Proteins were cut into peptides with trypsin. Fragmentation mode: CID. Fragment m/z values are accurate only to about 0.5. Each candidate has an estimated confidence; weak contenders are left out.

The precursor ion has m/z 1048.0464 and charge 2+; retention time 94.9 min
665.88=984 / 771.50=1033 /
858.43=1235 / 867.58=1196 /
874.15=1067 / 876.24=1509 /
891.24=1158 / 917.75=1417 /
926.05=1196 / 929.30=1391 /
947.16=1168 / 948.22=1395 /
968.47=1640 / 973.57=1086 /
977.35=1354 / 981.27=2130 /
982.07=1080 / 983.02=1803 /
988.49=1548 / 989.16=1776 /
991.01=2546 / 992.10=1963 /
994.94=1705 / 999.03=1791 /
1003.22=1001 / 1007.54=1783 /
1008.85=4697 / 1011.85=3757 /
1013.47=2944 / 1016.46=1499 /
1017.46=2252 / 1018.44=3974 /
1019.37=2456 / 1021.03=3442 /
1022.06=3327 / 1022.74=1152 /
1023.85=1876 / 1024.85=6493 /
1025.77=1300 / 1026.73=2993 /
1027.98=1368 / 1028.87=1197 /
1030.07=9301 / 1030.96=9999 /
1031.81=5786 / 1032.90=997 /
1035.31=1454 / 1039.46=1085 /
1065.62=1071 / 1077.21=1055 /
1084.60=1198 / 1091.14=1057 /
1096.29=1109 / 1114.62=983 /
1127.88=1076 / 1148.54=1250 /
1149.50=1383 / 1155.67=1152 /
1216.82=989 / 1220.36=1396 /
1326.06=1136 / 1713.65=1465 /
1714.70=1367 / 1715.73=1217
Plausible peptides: {"DEHPLANVAATAQALLDAFK": "fairly confident"}
Modifications: none | Formula: C93H147N25O30 | Calculated monoisotopic mass: 2094.0746 Da | Matched intensity: 9% | Backbone bonds with an ion: 4 of 19 | Residues whose order the peaks leave open: D1-E2, H3-V8, T11-K20
Identified fragments:
b8-H2O: 858.43
b8: 876.24
y18(2+): 926.05
b10: 1018.44
b10 13C: 1019.37
y11: 1148.54